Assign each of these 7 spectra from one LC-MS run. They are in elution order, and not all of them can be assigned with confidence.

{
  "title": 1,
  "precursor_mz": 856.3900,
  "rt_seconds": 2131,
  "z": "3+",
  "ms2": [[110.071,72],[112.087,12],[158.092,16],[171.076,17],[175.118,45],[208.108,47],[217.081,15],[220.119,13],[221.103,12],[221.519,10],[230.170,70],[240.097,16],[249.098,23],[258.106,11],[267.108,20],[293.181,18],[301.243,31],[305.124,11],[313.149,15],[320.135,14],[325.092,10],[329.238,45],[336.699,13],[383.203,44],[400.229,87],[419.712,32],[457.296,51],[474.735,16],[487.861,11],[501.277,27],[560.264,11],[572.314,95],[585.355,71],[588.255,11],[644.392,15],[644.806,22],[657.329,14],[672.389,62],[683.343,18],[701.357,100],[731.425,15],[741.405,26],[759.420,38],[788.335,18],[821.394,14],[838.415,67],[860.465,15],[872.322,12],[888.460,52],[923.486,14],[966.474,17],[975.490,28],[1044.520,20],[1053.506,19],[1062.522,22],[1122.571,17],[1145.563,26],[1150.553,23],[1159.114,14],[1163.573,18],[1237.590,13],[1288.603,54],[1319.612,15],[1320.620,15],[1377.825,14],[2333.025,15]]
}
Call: [TMT6plex]-VQQSSESSTS[Phospho]SPSQHEATPGAR
Conf.: medium
Runners-up: [TMT6plex]-VQQSSESSTSS[Phospho]PSQHEATPGAR (very low)
The doubt is over which residue is modified.
Fragment ions, taking the likeliest candidate:
y1 +R: 175.118
y4 +PGA: 400.229
y5 +T: 501.277
y6 +A: 572.314
y7 +E: 701.357
y8 +H: 838.415
y8++: 419.712
y9 +Q: 966.474
y10 +S: 1053.506
y11 +P: 1150.553
y12 +S: 1237.590
b1 +[TMT6plex]-V: 329.238
b2 +Q: 457.296
b3 +Q: 585.355
b4 +S: 672.389
b5 +S: 759.420
b6 +E: 888.460
b7 +S: 975.490
b8 +S: 1062.522
b9 +T: 1163.573
y1-NH3: 158.092
y4-NH3: 383.203
y7-H2O: 683.343
y8-NH3: 821.394
y9-H2O++: 474.735
b5-H2O: 741.405
b8-H2O: 1044.520
b9-H2O: 1145.563
a1: 301.243
a4: 644.392
a5: 731.425
a6: 860.465
SE internal: 217.081
HE-H2O internal: 249.098
HE internal: 267.108
PSQ internal: 313.149
imm. H: 110.071
imm. R-NH3: 112.087
tag ion: 230.170

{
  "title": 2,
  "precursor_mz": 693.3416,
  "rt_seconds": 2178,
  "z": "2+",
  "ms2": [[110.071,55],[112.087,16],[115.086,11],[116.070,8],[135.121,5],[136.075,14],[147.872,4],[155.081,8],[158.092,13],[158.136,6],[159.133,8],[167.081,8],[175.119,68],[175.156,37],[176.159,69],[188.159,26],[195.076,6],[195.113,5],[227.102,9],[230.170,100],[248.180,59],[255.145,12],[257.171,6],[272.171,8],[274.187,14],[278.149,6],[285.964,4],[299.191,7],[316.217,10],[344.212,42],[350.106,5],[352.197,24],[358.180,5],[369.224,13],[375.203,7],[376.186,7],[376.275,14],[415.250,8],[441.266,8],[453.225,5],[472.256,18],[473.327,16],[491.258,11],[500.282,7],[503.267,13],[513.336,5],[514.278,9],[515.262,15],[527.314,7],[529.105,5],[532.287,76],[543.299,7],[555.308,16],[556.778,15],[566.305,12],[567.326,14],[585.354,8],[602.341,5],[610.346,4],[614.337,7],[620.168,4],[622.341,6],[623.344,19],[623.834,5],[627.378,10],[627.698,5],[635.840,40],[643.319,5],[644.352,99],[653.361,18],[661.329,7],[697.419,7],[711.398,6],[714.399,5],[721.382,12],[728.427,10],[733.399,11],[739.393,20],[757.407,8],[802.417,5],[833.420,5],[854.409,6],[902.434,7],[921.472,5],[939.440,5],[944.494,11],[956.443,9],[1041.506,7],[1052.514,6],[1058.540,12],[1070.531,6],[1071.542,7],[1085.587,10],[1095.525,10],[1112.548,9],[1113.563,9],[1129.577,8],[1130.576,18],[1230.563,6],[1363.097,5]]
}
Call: [TMT6plex]-NPNPS[Phospho]PTPPR
Conf.: medium
Runners-up: [TMT6plex]-NPNPSPT[Phospho]PPR (very low)
The doubt is over which residue is modified.
Fragment ions, taking the likeliest candidate:
y1 +R: 175.119
y2 +P: 272.171
y3 +P: 369.224
y5 +PT: 567.326
b1 +[TMT6plex]-N: 344.212
b2 +P: 441.266
b3 +N: 555.308
y1-NH3: 158.092
y2-NH3: 255.145
y3-NH3: 352.197
y7-H3PO4: 733.399
y9-H3PO4: 944.494
b5-H3PO4: 721.382
a1: 316.217
a3: 527.314
precursor-H3PO4++: 644.352
imm. R-NH3: 112.087
tag ion: 230.170

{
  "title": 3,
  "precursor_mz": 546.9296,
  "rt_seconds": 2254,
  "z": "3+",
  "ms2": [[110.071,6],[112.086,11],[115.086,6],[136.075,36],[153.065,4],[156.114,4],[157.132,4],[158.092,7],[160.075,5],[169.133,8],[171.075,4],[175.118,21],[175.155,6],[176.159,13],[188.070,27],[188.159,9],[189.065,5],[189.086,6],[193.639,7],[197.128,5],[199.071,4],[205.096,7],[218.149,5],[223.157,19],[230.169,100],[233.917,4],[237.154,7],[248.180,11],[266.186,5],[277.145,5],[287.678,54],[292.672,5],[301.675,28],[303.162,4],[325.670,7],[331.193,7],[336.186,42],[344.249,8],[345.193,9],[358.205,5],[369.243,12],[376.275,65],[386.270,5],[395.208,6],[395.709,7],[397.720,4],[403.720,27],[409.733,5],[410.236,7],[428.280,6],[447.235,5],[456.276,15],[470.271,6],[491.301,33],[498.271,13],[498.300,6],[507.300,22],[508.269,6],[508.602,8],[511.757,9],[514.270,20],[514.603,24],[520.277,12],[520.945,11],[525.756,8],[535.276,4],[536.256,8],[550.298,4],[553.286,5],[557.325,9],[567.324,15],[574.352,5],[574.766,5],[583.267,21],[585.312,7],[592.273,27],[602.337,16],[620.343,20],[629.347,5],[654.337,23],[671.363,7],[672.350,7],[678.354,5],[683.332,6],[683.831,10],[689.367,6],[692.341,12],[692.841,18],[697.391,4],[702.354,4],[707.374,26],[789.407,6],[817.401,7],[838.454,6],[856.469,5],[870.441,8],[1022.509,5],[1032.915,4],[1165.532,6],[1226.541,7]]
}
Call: [TMT6plex]-RSES[Phospho]YSEDK[TMT6plex]
Conf.: high
Fragment ions:
y1 +K[TMT6plex]: 376.275
y2 +D: 491.301
y3 +E: 620.343
y4 +S: 707.374
y5 +Y: 870.441
b1 +[TMT6plex]-R: 386.270
b1++: 193.639
b2++ +S: 237.154
b3++ +E: 301.675
y3-H2O: 602.337
y4-H2O: 689.367
b2-NH3: 456.276
b3-NH3: 585.312
b3-H2O++: 292.672
b4-H3PO4: 671.363
b4-H3PO4++: 336.186
b7-H3PO4++: 525.756
b8-H3PO4: 1165.532
b8-H3PO4++: 583.267
a3: 574.352
precursor-H3PO4+++: 514.270
imm. R-NH3: 112.086
imm. Y: 136.075
tag ion: 230.169
precursor-H3PO4+++ iso1: 514.603

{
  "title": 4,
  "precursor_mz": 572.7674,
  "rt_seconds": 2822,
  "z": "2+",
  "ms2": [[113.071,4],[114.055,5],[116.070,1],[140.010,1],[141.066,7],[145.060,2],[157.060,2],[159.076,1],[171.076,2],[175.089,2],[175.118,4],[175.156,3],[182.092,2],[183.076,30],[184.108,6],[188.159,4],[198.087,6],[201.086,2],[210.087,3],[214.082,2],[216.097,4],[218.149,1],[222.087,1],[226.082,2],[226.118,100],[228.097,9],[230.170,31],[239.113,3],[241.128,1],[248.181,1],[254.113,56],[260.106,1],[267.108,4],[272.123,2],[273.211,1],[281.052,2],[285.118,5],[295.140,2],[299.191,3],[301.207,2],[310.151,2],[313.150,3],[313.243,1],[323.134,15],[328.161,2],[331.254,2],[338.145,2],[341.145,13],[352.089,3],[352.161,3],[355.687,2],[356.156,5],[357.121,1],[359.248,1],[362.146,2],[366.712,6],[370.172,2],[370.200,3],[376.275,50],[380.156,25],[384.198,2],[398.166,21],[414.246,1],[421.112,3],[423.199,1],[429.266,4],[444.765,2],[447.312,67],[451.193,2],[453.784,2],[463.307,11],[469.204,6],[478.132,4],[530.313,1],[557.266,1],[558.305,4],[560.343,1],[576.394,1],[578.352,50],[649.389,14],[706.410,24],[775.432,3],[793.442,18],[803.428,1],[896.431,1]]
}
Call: [Acetyl]-AS[Phospho]ASGAMAK[TMT6plex]
Conf.: high
Fragment ions:
y1 +K[TMT6plex]: 376.275
y2 +A: 447.312
y3 +M: 578.352
y4 +A: 649.389
y5 +G: 706.410
y6 +S: 793.442
b1 +[Acetyl]-A: 114.055
b2 +S[Phospho]: 281.052
b3 +A: 352.089
y1-NH3: 359.248
y3-H2O: 560.343
y6-H2O: 775.432
b2-H3PO4: 183.076
b3-H3PO4: 254.113
b4-H3PO4: 341.145
b4-H2O: 421.112
b5-H3PO4: 398.166
b5-H2O: 478.132
b6-H3PO4: 469.204
AS-H2O internal: 141.066
SG internal: 145.060
AS internal: 159.076
ASG-H2O internal: 198.087
ASG internal: 216.097
GAM internal: 260.106
tag ion: 230.170

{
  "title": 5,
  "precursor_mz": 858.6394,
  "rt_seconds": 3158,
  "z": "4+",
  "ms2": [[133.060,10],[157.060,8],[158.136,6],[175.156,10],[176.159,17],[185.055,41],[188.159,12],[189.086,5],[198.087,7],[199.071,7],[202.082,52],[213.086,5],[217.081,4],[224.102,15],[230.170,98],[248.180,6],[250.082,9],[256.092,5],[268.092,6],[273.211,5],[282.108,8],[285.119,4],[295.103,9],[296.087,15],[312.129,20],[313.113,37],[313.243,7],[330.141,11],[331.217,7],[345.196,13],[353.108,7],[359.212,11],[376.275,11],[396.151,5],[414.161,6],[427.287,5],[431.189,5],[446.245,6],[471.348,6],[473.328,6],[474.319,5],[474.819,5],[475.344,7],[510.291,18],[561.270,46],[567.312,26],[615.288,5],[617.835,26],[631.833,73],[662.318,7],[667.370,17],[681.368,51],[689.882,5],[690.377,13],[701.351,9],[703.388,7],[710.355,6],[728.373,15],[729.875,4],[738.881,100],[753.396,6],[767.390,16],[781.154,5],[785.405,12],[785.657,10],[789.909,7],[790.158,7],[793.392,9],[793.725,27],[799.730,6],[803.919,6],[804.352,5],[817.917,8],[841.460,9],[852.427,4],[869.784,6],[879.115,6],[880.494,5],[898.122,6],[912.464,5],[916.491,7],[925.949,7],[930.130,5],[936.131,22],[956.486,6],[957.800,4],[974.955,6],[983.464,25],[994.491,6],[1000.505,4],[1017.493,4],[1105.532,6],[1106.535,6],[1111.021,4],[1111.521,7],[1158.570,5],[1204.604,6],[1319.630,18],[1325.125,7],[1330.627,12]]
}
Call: [TMT6plex]-ESDTK[TMT6plex]NEVNGTSEDIK[TMT6plex]S[Phospho]EGDTQS[Phospho]N
Conf.: low
Runners-up: [TMT6plex]-ESDTK[TMT6plex]NEVNGTS[Phospho]EDIK[TMT6plex]SEGDTQS[Phospho]N (very low); [TMT6plex]-ESDTK[TMT6plex]NEVNGT[Phospho]SEDIK[TMT6plex]SEGDTQS[Phospho]N (very low); [TMT6plex]-ESDTK[TMT6plex]NEVNGTSEDIK[TMT6plex]SEGDT[Phospho]QS[Phospho]N (very low)
The doubt is over which residue is modified.
Fragment ions, taking the likeliest candidate:
y1 +N: 133.060
b1 +[TMT6plex]-E: 359.212
b2 +S: 446.245
b3 +D: 561.270
b4 +T: 662.318
b5++ +K[TMT6plex]: 510.291
b6++ +N: 567.312
b7++ +E: 631.833
b8++ +V: 681.368
y2-H3PO4: 202.082
y3-H3PO4: 330.141
y4-H3PO4: 431.189
b9-NH3++: 729.875
b12-NH3++: 852.427
a1: 331.217
IK[TMT6plex]S[Phospho]E internal: 767.390
tag ion: 230.170

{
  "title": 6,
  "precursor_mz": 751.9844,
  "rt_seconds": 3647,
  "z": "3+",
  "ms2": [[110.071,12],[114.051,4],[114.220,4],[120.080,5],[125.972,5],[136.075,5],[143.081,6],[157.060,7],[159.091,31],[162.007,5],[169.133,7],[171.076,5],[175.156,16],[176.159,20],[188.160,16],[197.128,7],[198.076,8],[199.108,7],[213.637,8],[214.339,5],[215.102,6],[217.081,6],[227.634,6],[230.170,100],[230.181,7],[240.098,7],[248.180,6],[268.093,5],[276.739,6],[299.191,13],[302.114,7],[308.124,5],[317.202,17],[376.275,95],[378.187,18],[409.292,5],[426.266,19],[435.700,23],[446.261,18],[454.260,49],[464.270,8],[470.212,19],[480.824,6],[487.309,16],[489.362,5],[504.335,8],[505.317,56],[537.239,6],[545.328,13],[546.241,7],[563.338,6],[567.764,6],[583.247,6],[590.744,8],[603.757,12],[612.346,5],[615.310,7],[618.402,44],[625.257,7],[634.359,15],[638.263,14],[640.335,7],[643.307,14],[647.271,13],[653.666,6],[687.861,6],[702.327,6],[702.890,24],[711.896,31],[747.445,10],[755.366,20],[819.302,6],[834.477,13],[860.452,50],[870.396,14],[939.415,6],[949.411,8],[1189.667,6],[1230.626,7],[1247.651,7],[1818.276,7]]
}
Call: [TMT6plex]-SHWDDS[Phospho]TS[Phospho]DSELEK[TMT6plex]
Conf.: low
Runners-up: [TMT6plex]-SHWDDS[Phospho]T[Phospho]SDSELEK[TMT6plex] (very low)
The doubt is over which residue is modified.
Fragment ions, taking the likeliest candidate:
y1 +K[TMT6plex]: 376.275
y2 +E: 505.317
y3 +L: 618.402
y4 +E: 747.445
y5 +S: 834.477
b1 +[TMT6plex]-S: 317.202
b2 +H: 454.260
b2++: 227.634
b3 +W: 640.335
b4 +D: 755.366
b4++: 378.187
b5 +D: 870.396
b5++: 435.700
y2-H2O: 487.309
b6-H3PO4: 939.415
b6-H3PO4++: 470.212
a2: 426.266
a3: 612.346
SE internal: 217.081
WD internal: 302.114
imm. H: 110.071
imm. W: 159.091
tag ion: 230.170

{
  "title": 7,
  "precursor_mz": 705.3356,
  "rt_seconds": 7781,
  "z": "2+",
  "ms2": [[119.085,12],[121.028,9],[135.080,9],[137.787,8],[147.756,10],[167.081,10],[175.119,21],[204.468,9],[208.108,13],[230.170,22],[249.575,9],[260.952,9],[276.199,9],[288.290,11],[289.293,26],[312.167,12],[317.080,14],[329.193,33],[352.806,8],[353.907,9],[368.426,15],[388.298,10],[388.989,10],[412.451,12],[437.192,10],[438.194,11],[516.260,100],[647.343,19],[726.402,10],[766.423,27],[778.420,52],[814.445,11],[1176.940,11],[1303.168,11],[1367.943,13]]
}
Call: [TMT6plex]-GNDPLTSS[Phospho]PGR
Conf.: medium
Runners-up: [TMT6plex]-GNDPLTS[Phospho]SPGR (very low); [TMT6plex]-GNDPLT[Phospho]SSPGR (very low)
The doubt is over which residue is modified.
Fragment ions, taking the likeliest candidate:
y1 +R: 175.119
y3 +PG: 329.193
b3 +[TMT6plex]-GND: 516.260
b5 +PL: 726.402
y3-NH3: 312.167
tag ion: 230.170

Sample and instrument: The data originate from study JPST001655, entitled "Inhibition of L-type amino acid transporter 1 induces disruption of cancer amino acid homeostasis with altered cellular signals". organism=Homo sapiens. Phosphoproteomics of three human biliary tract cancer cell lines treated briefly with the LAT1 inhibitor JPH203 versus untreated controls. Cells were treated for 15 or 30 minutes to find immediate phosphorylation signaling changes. Recorded for this sample: material: biliary tract cancer cells; strain: KKU-100; time: 30 min; extract: Fe(III)-IMAC phosphopeptide enrichment. Protease for the digest: trypsin. Data were collected on Q Exactive.